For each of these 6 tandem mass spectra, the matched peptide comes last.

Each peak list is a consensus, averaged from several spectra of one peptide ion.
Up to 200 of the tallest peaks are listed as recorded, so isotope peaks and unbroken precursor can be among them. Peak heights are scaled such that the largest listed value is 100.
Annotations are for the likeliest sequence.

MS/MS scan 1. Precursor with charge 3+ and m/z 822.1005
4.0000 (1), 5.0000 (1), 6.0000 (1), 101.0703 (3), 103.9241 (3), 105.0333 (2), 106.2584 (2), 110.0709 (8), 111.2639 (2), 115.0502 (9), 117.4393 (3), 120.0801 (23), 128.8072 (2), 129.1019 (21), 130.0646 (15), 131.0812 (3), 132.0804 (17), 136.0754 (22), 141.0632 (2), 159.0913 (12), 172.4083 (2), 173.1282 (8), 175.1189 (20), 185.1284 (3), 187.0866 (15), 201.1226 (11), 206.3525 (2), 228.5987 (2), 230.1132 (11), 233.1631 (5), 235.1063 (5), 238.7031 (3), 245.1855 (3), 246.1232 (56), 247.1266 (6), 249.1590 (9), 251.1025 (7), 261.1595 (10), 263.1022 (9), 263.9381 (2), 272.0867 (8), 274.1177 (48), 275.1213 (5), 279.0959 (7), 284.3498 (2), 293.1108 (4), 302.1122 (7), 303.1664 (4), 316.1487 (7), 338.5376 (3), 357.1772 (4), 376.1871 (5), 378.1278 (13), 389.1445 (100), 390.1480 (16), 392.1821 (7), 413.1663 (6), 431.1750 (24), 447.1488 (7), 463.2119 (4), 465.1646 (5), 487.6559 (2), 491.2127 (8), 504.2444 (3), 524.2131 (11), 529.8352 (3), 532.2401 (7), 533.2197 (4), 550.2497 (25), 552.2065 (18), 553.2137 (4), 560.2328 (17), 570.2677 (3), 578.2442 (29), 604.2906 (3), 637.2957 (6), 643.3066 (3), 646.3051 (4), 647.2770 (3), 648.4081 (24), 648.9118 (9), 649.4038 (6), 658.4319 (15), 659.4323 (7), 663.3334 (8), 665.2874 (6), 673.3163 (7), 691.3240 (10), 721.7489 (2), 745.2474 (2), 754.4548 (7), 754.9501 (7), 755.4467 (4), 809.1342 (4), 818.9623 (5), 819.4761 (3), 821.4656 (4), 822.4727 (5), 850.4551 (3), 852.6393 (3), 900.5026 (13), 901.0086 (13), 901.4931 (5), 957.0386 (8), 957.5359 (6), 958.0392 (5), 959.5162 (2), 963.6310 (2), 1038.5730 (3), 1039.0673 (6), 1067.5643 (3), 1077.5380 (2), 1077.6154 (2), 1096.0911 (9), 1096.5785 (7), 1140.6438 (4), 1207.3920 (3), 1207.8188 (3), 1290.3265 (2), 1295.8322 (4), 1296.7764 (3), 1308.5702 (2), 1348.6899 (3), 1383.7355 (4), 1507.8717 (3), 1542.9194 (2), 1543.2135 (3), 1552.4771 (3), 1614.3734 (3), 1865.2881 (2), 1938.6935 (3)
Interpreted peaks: 175.1189 [y1] | 658.4319 [y5] | 1295.8322 [y11] | 648.4081 [y11^2] | 1507.8717 [y13] | 754.4548 [y13^2] | 818.9623 [y14^2] | 900.5026 [y15^2] | 957.0386 [y16^2] | 1038.5730 [y17^2] | 1096.0911 [y18^2] | 274.1177 [b2] | 389.1445 [b3] | 552.2065 [b4] | 665.2874 [b5] | 647.2770 [b5-H2O] | 246.1232 [a2] | 524.2131 [a4] | 637.2957 [a5] | 185.1284 [internal AL] | 251.1025 [internal DY-CO] | 279.0959 [internal DY] | 293.1108 [internal YE] | 302.1122 [internal WD] | 392.1821 [internal DYL] | 136.0754 [Y immonium] | 159.0913 [W immonium] | 247.1266 [a2+i] | 275.1213 [b2+i] | 390.1480 [b3+i] | 553.2137 [b4+i] | 648.9118 [y11^2+i] | 649.4038 [y11^2+2i] | 659.4323 [y5+i] | 754.9501 [y13^2+i] | 755.4467 [y13^2+2i] | 819.4761 [y14^2+i] | 901.0086 [y15^2+i] | 957.5359 [y16^2+i] | 958.0392 [y16^2+2i] | 1039.0673 [y17^2+i] | 1096.5785 [y18^2+i]
Rank 1: SWDYLYEPDPKALLDTLLRR (99%)
Matched intensity: 50%
Protein match: ATP synthase gamma chain (atpG, P0ABA6)

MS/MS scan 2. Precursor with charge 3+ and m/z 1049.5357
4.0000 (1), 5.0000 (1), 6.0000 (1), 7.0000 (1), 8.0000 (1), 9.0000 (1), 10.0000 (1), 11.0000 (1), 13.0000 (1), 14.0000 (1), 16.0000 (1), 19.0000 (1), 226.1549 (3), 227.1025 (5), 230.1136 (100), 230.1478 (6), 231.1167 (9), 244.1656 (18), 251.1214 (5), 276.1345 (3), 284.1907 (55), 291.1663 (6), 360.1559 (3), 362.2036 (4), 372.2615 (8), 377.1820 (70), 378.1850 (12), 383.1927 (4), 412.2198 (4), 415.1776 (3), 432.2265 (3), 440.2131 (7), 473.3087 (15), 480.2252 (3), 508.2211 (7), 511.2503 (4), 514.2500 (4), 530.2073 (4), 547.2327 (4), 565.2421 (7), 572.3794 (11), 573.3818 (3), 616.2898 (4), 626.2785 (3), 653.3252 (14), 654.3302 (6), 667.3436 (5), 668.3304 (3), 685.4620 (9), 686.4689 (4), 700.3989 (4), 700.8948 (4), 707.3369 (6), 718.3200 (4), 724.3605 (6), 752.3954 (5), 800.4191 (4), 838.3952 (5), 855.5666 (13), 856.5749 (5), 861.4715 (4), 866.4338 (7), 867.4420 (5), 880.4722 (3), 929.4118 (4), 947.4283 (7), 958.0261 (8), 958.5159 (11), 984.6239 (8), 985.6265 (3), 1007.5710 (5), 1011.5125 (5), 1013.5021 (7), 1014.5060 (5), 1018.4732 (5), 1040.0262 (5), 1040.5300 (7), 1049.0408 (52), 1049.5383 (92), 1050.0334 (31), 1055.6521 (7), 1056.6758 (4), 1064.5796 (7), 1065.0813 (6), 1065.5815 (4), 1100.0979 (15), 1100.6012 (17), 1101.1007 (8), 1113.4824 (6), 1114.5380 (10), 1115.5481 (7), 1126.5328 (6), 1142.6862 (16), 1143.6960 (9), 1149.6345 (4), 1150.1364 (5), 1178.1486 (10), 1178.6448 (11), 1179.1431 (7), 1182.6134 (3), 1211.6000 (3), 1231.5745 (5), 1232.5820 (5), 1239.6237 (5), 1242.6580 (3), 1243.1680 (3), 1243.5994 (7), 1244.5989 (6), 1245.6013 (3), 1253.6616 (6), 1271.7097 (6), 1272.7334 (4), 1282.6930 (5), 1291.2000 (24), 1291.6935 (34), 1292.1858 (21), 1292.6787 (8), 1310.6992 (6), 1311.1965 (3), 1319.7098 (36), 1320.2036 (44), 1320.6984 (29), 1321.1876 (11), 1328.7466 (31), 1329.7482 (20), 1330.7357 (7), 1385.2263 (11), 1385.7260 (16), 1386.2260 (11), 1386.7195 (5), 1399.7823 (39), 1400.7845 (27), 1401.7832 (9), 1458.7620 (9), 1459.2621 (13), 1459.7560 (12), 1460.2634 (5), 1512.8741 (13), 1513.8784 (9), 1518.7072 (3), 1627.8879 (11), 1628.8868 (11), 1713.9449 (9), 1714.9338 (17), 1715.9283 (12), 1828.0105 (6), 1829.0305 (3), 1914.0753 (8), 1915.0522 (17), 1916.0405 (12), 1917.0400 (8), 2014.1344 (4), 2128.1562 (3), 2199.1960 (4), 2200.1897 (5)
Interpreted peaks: 244.1656 [y2] | 372.2615 [y3] | 473.3087 [y4] | 572.3794 [y5] | 685.4620 [y6] | 855.5666 [y8] | 984.6239 [y9] | 1055.6521 [y10] | 1142.6862 [y11] | 1271.7097 [y12] | 1328.7466 [y13] | 1399.7823 [y14] | 700.3989 [y14^2] | 1512.8741 [y15] | 1627.8879 [y16] | 1714.9338 [y17] | 1828.0105 [y18] | 1915.0522 [y19] | 958.0261 [y19^2] | 2014.1344 [y20] | 1007.5710 [y20^2] | 230.1136 [b2] | 377.1820 [b3] | 508.2211 [b4] | 565.2421 [b5] | 947.4283 [b9] | 1018.4732 [b10] | 226.1549 [y2-H2O] | 1282.6930 [y26-H2O^2] | 360.1559 [b3-NH3] | 547.2327 [b5-H2O] | 929.4118 [b9-H2O] | 480.2252 [a4] | 1049.5383 [prec^3] | 227.1025 [internal PE] | 230.1478 [internal TK] | 276.1345 [internal QF] | 383.1927 [internal PEGV] | 231.1167 [b2+i] | 378.1850 [b3+i] | 573.3818 [y5+i] | 686.4689 [y6+i] | 700.8948 [y14^2+i] | 856.5749 [y8+i] | 958.5159 [y19^2+i] | 985.6265 [y9+i] | 1143.6960 [y11+i] | 1272.7334 [y12+i] | 1329.7482 [y13+i] | 1330.7357 [y13+2i] | 1400.7845 [y14+i] | 1401.7832 [y14+2i] | 1513.8784 [y15+i] | 1628.8868 [y16+i] | 1715.9283 [y17+i] | 1829.0305 [y18+i] | 1916.0405 [y19+i] | 1917.0400 [y19+2i]
Rank 1: TQFMGPEGVAN(+0.98)VSLSN(+0.98)IAGESAEGLLVTKPK (98%)
Matched intensity: 49%
Protein match: Leu/Ile/Val-binding protein (livJ, P0AD96)

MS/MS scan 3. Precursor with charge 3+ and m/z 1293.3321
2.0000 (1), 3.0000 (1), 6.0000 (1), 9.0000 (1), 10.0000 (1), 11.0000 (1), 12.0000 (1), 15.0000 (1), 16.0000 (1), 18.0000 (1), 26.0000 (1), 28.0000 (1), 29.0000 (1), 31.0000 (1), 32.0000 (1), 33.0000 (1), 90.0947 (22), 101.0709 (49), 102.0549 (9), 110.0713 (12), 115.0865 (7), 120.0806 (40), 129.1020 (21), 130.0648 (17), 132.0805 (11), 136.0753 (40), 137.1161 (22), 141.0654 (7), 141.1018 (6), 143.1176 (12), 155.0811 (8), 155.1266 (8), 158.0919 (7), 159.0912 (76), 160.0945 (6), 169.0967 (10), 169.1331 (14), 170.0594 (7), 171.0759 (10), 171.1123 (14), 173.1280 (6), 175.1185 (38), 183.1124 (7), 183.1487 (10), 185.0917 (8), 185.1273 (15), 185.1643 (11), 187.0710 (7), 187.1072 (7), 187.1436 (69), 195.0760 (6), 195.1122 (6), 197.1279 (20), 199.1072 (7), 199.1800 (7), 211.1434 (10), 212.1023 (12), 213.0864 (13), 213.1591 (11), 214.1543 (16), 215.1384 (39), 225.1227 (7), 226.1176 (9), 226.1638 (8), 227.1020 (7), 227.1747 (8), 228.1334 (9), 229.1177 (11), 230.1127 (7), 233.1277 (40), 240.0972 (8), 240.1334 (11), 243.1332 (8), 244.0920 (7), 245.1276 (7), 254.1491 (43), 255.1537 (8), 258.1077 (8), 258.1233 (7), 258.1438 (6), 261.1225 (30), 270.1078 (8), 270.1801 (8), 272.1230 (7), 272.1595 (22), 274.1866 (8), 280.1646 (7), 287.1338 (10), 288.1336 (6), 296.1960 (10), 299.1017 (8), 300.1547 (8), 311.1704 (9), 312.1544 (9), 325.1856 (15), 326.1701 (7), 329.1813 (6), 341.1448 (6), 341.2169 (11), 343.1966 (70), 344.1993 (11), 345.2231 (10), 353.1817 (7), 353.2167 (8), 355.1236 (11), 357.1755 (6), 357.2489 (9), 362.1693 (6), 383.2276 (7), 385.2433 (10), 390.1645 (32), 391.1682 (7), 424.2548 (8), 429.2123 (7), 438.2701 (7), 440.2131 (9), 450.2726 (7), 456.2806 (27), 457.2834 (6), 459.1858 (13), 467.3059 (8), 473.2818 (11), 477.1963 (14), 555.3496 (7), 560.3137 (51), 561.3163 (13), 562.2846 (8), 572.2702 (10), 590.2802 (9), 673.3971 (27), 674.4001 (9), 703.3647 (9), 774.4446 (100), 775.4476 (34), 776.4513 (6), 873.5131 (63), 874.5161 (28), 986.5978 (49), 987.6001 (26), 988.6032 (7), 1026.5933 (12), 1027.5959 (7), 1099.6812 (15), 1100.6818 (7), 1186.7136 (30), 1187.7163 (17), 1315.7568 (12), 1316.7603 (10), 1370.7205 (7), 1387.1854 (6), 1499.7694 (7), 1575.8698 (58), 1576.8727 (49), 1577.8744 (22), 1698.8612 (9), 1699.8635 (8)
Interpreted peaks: 175.1185 [y1] | 274.1866 [y2] | 345.2231 [y3] | 473.2818 [y4] | 560.3137 [y5] | 673.3971 [y6] | 774.4446 [y7] | 873.5131 [y8] | 986.5978 [y9] | 1099.6812 [y10] | 1186.7136 [y11] | 1315.7568 [y12] | 1575.8698 [y14] | 215.1384 [b2] | 343.1966 [b3] | 456.2806 [b4] | 555.3496 [b5] | 1026.5933 [b9] | 1370.7205 [b13] | 1499.7694 [b14] | 1698.8612 [b17] | 158.0919 [y1-NH3] | 197.1279 [b2-H2O] | 325.1856 [b3-H2O] | 326.1701 [b3-NH3] | 438.2701 [b4-H2O] | 187.1436 [a2] | 143.1176 [internal AV-CO] | 169.0967 [internal VS-H2O] | 171.1123 [internal AV] | 185.1643 [internal LV-CO] | 187.0710 [internal GE] | 187.1072 [internal VS] | 199.1072 [internal TP] | 199.1800 [internal LL-CO] | 213.1591 [internal LV] | 227.1747 [internal LL] | 229.1177 [internal DL] | 233.1277 [internal PY-CO] | 240.0972 [internal EAG-H2O] | 258.1077 [internal EAG] | 258.1233 [internal AW] | 261.1225 [internal PY] | 287.1338 [internal SQA] | 311.1704 [internal ISQ-H2O] | 329.1813 [internal ISQ] | 341.2169 [internal QLV] | 362.1693 [internal TPY] | 390.1645 [internal PYE] | 477.1963 [internal PYES] | 590.2802 [internal PYESL] | 703.3647 [internal PYESLL] | 101.0709 [Q immonium] | 102.0549 [E immonium] | 136.0753 [Y immonium] | 159.0912 [W immonium] | 160.0945 [W immonium+i] | 344.1993 [b3+i] | 391.1682 [internal PYE+i] | 457.2834 [b4+i] | 561.3163 [y5+i] | 674.4001 [y6+i] | 775.4476 [y7+i] | 776.4513 [y7+2i] | 874.5161 [y8+i] | 987.6001 [y9+i] | 988.6032 [y9+2i] | 1027.5959 [b9+i] | 1100.6818 [y10+i] | 1187.7163 [y11+i] | 1316.7603 [y12+i] | 1576.8727 [y14+i] | 1577.8744 [y14+2i] | 1699.8635 [b17+i]
Rank 1: TIQLVSDLRGTGEEAGAWETSTPYESLLVTISQAVR (99%)
Matched intensity: 69%
Protein match: TraK lipoprotein (traK, P41066)

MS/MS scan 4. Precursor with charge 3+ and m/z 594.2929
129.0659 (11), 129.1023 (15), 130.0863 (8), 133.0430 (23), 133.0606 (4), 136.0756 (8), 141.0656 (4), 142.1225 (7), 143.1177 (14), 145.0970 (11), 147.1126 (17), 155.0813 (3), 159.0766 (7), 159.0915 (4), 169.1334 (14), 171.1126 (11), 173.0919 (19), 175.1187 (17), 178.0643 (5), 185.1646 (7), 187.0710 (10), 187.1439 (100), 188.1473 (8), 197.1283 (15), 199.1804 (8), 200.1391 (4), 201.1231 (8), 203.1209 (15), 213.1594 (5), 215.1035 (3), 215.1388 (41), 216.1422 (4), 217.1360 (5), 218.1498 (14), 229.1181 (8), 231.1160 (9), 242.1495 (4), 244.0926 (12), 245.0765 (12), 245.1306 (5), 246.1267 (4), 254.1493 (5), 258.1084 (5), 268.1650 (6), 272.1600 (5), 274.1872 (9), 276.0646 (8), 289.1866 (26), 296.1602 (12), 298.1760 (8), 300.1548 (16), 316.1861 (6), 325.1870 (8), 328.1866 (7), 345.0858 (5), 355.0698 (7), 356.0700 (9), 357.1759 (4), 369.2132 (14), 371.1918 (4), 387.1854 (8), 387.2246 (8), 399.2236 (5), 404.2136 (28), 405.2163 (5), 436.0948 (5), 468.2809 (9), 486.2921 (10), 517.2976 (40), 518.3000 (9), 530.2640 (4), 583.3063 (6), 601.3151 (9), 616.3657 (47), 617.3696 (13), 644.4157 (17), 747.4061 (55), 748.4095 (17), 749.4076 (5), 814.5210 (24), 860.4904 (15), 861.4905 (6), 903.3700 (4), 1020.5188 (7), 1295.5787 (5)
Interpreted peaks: 147.1126 [y1] | 218.1498 [y2] | 289.1866 [y3] | 145.0970 [y3^2] | 404.2136 [y4] | 517.2976 [y5] | 616.3657 [y6] | 747.4061 [y7] | 860.4904 [y8] | 1020.5188 [y9] | 1295.5787 [y11] | 215.1388 [b2] | 316.1861 [b3] | 387.2246 [b4] | 486.2921 [b5] | 601.3151 [b6] | 129.1023 [y1-H2O] | 130.0863 [y1-NH3] | 200.1391 [y2-H2O] | 201.1231 [y2-NH3] | 272.1600 [y3-NH3] | 387.1854 [y4-NH3] | 197.1283 [b2-H2O] | 298.1760 [b3-H2O] | 369.2132 [b4-H2O] | 468.2809 [b5-H2O] | 583.3063 [b6-H2O] | 903.3700 [b8-H2O] | 187.1439 [a2] | 143.1177 [internal AV-CO] | 155.0813 [internal TA-H2O] | 159.0766 [internal DA-CO] | 171.1126 [internal AV] | 173.0919 [internal TA] | 185.1646 [internal VI-CO] | 187.0710 [internal DA] | 203.1209 [internal MV-CO] | 213.1594 [internal VI] | 215.1035 [internal VD] | 217.1360 [internal LM-CO] | 229.1181 [internal ID] | 231.1160 [internal MV] | 245.1306 [internal LM] | 258.1084 [internal DAA] | 276.0646 [internal DC(+57.02)] | 300.1548 [internal IDA] | 328.1866 [internal VID] | 371.1918 [internal IDAA] | 399.2236 [internal VIDA] | 436.0948 [internal DC(+57.02)C(+57.02)] | 133.0430 [C(cam) immonium] | 188.1473 [a2+i] | 216.1422 [b2+i] | 405.2163 [y4+i] | 518.3000 [y5+i] | 617.3696 [y6+i] | 748.4095 [y7+i] | 749.4076 [y7+2i] | 861.4905 [y8+i]
Rank 1: TLTAVDC(+57.02)C(+57.02)LMVIDAAK (99%)
Matched intensity: 78%
Protein match: Peptide chain release factor RF3 (prfC, P0A7I4)

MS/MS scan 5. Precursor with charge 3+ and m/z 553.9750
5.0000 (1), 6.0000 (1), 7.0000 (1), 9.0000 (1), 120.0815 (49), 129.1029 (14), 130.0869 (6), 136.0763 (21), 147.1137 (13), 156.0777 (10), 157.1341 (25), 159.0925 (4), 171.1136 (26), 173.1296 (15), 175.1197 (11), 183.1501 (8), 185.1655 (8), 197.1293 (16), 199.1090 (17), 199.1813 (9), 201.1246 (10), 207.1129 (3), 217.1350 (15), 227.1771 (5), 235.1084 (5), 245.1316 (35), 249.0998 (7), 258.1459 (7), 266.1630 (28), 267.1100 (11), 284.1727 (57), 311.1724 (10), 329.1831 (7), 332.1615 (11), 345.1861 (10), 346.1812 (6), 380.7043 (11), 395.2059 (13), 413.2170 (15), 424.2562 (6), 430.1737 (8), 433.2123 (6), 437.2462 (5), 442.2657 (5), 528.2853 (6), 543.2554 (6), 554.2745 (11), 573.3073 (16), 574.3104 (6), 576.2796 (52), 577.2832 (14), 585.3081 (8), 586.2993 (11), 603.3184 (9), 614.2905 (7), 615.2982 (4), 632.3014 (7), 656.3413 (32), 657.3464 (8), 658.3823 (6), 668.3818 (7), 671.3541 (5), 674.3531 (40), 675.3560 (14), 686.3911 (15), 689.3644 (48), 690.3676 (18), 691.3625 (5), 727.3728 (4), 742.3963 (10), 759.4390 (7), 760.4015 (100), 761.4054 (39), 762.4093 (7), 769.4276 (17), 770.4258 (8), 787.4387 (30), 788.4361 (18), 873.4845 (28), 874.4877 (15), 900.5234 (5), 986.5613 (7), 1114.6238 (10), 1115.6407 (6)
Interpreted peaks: 147.1137 [y1] | 284.1727 [y2] | 413.2170 [y3] | 207.1129 [y3^2] | 576.2796 [y4] | 689.3644 [y5] | 345.1861 [y5^2] | 760.4015 [y6] | 380.7043 [y6^2] | 873.4845 [y7] | 437.2462 [y7^2] | 986.5613 [y8] | 1114.6238 [y10] | 199.1090 [b2] | 346.1812 [b3] | 433.2123 [b4] | 603.3184 [b6] | 674.3531 [b7] | 787.4387 [b8] | 900.5234 [b9] | 129.1029 [y1-H2O] | 130.0869 [y1-NH3] | 266.1630 [y2-H2O] | 395.2059 [y3-H2O] | 671.3541 [y5-H2O] | 742.3963 [y6-H2O] | 528.2853 [b5-H2O] | 585.3081 [b6-H2O] | 656.3413 [b7-H2O] | 769.4276 [b8-H2O] | 171.1136 [a2] | 759.4390 [a8] | 173.1296 [internal SL-CO] | 199.1813 [internal LI-CO] | 201.1246 [internal SL] | 217.1350 [internal PF-CO] | 227.1771 [internal LI] | 235.1084 [internal FS] | 245.1316 [internal PF] | 249.0998 [internal EH-H2O] | 258.1459 [internal SLG] | 267.1100 [internal EH] | 329.1831 [internal SLGA] | 332.1615 [internal PFS] | 430.1737 [internal YEH] | 543.2554 [internal LYEH] | 573.3073 [internal PFSLGA] | 120.0815 [F immonium] | 136.0763 [Y immonium] | 574.3104 [internal PFSLGA+i] | 577.2832 [y4+i] | 657.3464 [b7-H2O+i] | 675.3560 [b7+i] | 690.3676 [y5+i] | 691.3625 [y5+2i] | 761.4054 [y6+i] | 762.4093 [y6+2i] | 770.4258 [b8-H2O+i] | 788.4361 [b8+i] | 874.4877 [y7+i] | 1115.6407 [y10+i]
Rank 1: TPFSLGALIALYEHK (98%)
Matched intensity: 85%
Protein match: Glucose-6-phosphate isomerase (pgi, P0A6T1)

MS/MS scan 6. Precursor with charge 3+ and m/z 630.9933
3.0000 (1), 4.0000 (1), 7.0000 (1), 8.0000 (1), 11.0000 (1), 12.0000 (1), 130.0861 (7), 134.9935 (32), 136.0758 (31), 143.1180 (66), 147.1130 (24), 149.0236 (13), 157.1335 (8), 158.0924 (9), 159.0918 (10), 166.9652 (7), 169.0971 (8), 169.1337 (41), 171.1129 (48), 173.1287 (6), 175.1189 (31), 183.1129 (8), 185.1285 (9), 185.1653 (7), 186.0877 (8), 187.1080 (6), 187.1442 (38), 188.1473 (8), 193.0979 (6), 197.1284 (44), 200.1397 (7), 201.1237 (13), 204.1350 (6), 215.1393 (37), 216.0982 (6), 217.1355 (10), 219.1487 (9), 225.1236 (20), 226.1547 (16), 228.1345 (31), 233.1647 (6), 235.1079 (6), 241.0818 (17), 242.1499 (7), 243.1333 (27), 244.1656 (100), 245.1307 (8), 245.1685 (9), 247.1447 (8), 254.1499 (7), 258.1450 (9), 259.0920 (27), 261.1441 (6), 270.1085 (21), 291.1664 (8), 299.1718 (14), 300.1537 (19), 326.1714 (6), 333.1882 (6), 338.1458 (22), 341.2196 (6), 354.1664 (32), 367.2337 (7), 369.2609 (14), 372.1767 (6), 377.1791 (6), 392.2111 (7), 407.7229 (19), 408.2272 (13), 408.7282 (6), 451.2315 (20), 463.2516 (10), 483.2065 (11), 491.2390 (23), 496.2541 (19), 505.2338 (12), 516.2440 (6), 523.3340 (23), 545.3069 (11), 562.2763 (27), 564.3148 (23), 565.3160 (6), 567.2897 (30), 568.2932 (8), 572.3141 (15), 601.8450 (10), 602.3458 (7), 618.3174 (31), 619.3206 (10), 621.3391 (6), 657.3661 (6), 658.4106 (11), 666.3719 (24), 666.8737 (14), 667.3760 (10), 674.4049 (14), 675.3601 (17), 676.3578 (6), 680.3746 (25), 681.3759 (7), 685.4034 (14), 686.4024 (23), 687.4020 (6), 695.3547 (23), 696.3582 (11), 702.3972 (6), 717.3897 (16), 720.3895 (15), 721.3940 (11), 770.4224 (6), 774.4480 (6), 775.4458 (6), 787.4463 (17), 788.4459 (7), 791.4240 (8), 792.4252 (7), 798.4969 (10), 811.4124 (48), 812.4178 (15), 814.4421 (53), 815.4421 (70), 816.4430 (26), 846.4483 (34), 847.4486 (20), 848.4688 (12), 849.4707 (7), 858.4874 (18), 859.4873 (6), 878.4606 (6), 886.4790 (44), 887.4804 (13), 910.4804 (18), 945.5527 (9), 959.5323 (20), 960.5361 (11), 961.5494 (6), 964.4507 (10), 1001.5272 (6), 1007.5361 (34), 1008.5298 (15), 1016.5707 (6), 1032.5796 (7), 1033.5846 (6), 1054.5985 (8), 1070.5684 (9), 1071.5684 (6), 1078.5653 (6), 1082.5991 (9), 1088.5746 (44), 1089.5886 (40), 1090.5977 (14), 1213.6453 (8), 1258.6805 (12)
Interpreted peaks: 147.1130 [y1] | 204.1350 [y2] | 291.1664 [y3] | 392.2111 [y4] | 463.2516 [y5] | 720.3895 [y8] | 791.4240 [y9] | 878.4606 [y10] | 215.1393 [b2] | 130.0861 [y1-NH3] | 187.1080 [y2-NH3] | 197.1284 [b2-H2O] | 187.1442 [a2] | 188.1473 [a2+i] | 721.3940 [y8+i] | 792.4252 [y9+i]
Rank 1: TILN(+0.98)LVN(+0.98)AGN(+0.98)SASGLATSGK (90%)
Matched intensity: 10%
Protein match: Antigen 43 (flu, P39180)
Probably co-isolated: AEHILMPGDIPVIQSDR (3+), giving 175.1189 [y1] | 338.1458 [b3] | 377.1791 [y3] | 451.2315 [b4] | 505.2338 [y4] | 564.3148 [b5] | 618.3174 [y5] | 695.3547 [b6] | 717.3897 [y6] | 814.4421 [y7] | 964.4507 [b9]

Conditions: The sample analysed here came from Escherichia coli. Fragmentation type: HCD.